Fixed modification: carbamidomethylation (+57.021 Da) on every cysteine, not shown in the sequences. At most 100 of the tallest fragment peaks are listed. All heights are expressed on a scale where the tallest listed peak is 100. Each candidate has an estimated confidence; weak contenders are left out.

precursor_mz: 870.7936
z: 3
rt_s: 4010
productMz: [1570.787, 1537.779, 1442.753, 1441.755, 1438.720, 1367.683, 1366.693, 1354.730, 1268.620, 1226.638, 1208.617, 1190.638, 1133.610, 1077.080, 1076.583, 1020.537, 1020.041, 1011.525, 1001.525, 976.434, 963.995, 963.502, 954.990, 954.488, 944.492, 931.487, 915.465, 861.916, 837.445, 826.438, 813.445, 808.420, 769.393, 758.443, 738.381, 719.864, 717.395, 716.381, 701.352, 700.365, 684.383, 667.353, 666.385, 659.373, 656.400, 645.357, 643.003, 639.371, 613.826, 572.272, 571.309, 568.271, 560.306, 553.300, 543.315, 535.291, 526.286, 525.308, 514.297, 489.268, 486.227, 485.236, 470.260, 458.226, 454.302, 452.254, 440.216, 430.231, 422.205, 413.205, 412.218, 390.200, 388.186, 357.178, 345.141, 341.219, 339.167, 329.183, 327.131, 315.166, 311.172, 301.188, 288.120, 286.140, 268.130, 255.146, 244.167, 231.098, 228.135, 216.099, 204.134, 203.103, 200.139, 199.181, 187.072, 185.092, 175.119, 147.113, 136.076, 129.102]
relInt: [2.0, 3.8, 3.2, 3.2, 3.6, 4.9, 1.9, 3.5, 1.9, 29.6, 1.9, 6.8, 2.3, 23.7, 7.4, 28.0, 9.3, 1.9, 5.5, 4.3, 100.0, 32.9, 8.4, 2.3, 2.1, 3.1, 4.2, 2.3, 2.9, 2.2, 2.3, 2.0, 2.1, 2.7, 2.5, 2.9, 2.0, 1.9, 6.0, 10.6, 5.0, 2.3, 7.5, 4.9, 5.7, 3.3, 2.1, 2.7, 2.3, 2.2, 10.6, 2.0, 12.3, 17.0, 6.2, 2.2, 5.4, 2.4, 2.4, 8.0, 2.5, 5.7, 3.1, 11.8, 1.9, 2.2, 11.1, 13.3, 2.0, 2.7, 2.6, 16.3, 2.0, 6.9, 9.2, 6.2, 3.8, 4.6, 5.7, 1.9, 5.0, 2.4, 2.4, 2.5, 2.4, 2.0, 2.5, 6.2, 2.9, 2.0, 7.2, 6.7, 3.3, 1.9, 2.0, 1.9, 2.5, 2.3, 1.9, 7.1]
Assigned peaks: {"147.11": "y1 +K", "204.13": "y2 +G", "390.20": "y4 +GE", "489.27": "y5 +V", "560.31": "y6 +A", "659.37": "y7 +V", "758.44": "y8 +V", "1001.53": "y11 +GGE", "1226.64": "y13 +PQ", "613.83": "y13²⁺", "1354.73": "y14 +K", "1441.76": "y15 +S", "915.47": "y19²⁺", "964.00": "y20²⁺ +P", "1020.54": "y21²⁺ +L", "1077.08": "y22²⁺ +L", "1133.61": "y23²⁺ +I", "1190.64": "y25²⁺ +GG", "231.10": "b2 +TE", "288.12": "b3 +G", "345.14": "b4 +G", "458.23": "b5 +I", "571.31": "b6 +L", "129.10": "y1-H2O", "315.17": "y3-H2O", "1208.62": "y13-H2O", "954.99": "y20-H2O²⁺", "1011.53": "y21-H2O²⁺", "327.13": "b4-H2O", "440.22": "b5-H2O", "553.30": "b6-H2O", "666.39": "b7-H2O", "203.10": "a2", "430.23": "a5", "543.32": "a6", "185.09": "int PS", "187.07": "int EG", "228.14": "int GGI", "268.13": "int PST-H2O", "286.14": "int PST", "341.22": "int GGIL", "357.18": "int EGGI", "568.27": "int PQGGEV", "1442.75": "y15 isotope"}
Hits: {"TEGGILLPSTAQ[Deamidated]SKPQGGEVVAVGEGK": "90%"}
Modifications: deamidation on Q12; Precursor error: +1.6 ppm; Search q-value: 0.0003; Protein match: 20 kDa chaperonin, chloroplastic (KIW84_013778, A0A9D5GY82); Location: 81-107; Measured neutral mass: 2609.359 Da; Residues whose order the peaks leave open: T1-E2, S9-Q12, P15-Q16, G17-E19, G24-E25

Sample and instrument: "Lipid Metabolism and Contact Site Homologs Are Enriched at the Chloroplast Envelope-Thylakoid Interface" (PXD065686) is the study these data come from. The biological source of the sample is Lathyrus oleraceus. Sample details: material: chloroplast membrane fraction; extract: sucrose gradient membrane fraction, in-gel tryptic digest. The proteins were cleaved with trypsin. MS used: Orbitrap Eclipse.